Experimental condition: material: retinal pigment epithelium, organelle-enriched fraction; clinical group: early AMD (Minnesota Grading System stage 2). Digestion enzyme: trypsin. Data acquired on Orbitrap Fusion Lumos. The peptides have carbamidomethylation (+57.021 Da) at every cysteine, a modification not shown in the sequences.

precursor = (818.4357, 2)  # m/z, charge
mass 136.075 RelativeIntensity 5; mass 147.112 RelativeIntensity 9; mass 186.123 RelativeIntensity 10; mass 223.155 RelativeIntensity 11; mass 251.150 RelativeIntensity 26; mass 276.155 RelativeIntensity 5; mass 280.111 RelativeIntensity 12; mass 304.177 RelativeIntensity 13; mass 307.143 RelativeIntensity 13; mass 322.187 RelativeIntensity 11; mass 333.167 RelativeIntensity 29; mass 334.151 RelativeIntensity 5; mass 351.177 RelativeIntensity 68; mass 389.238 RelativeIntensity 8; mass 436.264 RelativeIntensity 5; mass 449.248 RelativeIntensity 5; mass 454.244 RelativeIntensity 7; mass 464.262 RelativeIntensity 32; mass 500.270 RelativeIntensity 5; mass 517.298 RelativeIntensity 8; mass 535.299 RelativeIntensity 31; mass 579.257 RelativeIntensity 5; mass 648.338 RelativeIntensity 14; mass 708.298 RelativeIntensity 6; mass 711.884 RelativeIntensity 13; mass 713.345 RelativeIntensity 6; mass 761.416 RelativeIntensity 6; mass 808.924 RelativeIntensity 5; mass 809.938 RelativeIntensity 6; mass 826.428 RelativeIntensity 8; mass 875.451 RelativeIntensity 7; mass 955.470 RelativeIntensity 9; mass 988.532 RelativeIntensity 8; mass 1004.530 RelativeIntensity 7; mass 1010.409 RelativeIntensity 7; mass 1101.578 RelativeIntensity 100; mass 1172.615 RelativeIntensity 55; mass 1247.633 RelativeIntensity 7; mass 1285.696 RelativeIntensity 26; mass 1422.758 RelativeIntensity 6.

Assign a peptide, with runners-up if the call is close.
NVHLAPGWLMQLEK [99%]

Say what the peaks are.
y1 +K: 147.112
y2 +E: 276.155
y3 +L: 389.238
y4 +Q: 517.298
y5 +M: 648.338
y6 +L: 761.416
y8 +GW: 1004.530
y9 +P: 1101.578
y10 +A: 1172.615
y11 +L: 1285.696
y12 +H: 1422.758
y12++: 711.884
b3 +NVH: 351.177
b4 +L: 464.262
b5 +A: 535.299
b8 +PGW: 875.451
b9 +L: 988.532
b11 +MQ: 1247.633
y4-NH3: 500.270
b3-H2O: 333.167
b3-NH3: 334.151
a2: 186.123
a4: 436.264
int(HL-CO): 223.155
int(HL): 251.150
int(HLA): 322.187
int(PGWL): 454.244
int(PGWLMQ): 713.345

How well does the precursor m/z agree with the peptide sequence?
theoretical_mz=818.4374; error=-2.1 ppm.

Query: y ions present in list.
y1, y2, y3, y4, y5, y6, y8, y9, y10, y11 and y12.